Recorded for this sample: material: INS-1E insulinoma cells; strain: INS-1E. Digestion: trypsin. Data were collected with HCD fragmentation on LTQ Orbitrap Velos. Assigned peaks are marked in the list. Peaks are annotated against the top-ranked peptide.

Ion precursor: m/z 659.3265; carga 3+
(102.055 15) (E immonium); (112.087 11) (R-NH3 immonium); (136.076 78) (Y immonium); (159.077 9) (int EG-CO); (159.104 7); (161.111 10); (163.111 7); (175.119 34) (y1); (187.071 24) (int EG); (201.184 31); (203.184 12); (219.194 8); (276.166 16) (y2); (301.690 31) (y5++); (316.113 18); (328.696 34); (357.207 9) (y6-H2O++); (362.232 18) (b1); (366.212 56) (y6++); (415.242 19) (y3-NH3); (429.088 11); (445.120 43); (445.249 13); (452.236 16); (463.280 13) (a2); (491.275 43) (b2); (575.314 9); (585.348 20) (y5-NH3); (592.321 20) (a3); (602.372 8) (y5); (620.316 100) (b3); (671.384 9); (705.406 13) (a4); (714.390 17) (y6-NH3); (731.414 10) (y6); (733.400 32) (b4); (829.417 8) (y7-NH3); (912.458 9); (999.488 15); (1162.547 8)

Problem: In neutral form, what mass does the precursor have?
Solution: Neutral mass: 1974.958 Da; formula: (m/z − 1.00728) × 3.

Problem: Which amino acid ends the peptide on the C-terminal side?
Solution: R, arginine.

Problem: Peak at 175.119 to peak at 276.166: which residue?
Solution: The interval measures 101.047 and matches threonine (T), residue mass 101.048.

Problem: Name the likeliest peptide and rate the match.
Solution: [+304.2054]-GEEIYSM[+15.9949]DEGIRTR 99%

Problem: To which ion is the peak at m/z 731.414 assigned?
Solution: Ion y6 is the peak at m/z 731.414: the last 6 residues (EGIRTR), charge 1+.

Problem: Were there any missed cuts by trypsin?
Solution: Total missed: 1 (after R12).

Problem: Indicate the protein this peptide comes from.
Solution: Importin 9 (Ipo9, D4A857, Rattus norvegicus), residues 885 to 898.

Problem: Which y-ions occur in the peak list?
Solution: y1, y2, y5 and y6.